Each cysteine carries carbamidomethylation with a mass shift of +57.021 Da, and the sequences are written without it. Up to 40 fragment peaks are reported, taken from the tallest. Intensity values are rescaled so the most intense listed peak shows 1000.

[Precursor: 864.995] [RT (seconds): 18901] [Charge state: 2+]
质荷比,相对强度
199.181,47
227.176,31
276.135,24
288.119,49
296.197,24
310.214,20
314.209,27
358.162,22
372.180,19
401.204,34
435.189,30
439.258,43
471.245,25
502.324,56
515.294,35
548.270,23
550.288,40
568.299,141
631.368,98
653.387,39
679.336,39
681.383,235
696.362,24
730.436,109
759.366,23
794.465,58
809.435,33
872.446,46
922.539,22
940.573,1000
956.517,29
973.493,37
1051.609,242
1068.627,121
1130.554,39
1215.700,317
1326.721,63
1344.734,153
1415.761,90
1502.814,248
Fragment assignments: 502.324 = y4+; 631.368 = y5+ +E; 730.436 = y6+ +V; 940.573 = y8+ +PI; 1068.627 = y9+ +Q; 1215.700 = y10+ +F; 1344.734 = y11+ +E; 1502.814 = y13+ +SA; 227.176 = b2+ +LL; 314.209 = b3+ +S; 1051.609 = y9-NH3+; 1326.721 = y11-H2O+; 296.197 = b3-H2O+; 199.181 = a2+; 276.135 = internal-FQ; 288.119 = internal-SAE; 310.214 = internal-PIV; 358.162 = internal-VEE; 372.180 = internal-EEL; 401.204 = internal-LSAE; 435.189 = internal-SAEF; 439.258 = internal-PIVE; 471.245 = internal-IVEE; 568.299 = internal-PIVEE; 681.383 = internal-PIVEEL
Candidate: LLSAEFQPIVEELIK
Probability: 99%
PTMs: none; Elemental formula: C81H133N17O24; Calculated mass: 1727.9709 Da; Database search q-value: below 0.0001; Neutral mass: 1727.975 Da

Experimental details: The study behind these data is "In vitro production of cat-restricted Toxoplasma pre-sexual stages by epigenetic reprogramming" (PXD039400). The study's record names Homo sapiens and Toxoplasma gondii RH. Experimental condition: strain: RH AP2XII-1 mAID / AP2XI-2 mAID; material: infected human foreskin fibroblast cells; genotype: AP2XII-1 and AP2XI-2 conditional double knockdown (auxin-inducible degron); treatment: indole-3-acetic acid (AP2 depletion); time: 48 h; medium: DMEM with 10% fetal bovine serum. Proteolytic enzyme: trypsin. What were the spectra measured on? Q Exactive HF.